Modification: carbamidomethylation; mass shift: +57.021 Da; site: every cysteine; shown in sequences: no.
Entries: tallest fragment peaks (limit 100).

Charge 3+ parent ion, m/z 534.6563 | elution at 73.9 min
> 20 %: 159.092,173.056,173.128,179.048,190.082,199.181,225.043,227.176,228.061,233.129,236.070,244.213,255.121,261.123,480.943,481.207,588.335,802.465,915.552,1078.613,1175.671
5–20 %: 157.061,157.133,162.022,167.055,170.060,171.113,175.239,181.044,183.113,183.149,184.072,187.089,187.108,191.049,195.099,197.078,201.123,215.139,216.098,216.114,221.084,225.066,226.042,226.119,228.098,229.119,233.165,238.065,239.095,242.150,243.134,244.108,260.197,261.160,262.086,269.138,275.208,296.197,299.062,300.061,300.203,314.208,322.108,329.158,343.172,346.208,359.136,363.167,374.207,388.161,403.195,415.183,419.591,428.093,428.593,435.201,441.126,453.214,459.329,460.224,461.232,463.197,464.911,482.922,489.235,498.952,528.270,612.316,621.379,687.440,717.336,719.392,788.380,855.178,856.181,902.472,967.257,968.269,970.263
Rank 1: ILSLPYIDVEAIKK (99%)
Mods: none
Elemental formula: C76H128N16O21
Monoisotopic mass: 1600.9440 Da
Bond coverage: 9 of 13
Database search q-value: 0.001
Protein: Phosphoglucomutase/phosphomannomutase family protein (EHI_084950, C4M1K5)
Organism: Entamoeba histolytica
Neutral mass: 1600.947 Da
Order not fixed by the main ion series: V9-E10, A11-I12
What each peak is: 199.181 a(2); 227.176 b(2); 275.208 y(2); 296.197 b(3)-H2O; 314.208 b(3); 374.207 int. LPY; 415.183 int. DVEA; 459.329 y(4); 489.235 int. PYID; 588.335 y(10)^2; 687.440 y(6); 802.465 y(7); 915.552 y(8); 1078.613 y(9); 1175.671 y(10)

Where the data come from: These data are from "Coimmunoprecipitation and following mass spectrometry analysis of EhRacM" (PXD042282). Organism of origin: Entamoeba histolytica HM-1:IMSS. Sample details: strain: HM-1:IMSS; material: trophozoites; genotype: HA-EhRacM overexpression; treatment: DSP crosslinking; medium: BIS medium; extract: anti-HA co-immunoprecipitation eluate. The protein sample was treated with trypsin for digestion. The experiment used Orbitrap Fusion Lumos as its mass spectrometer.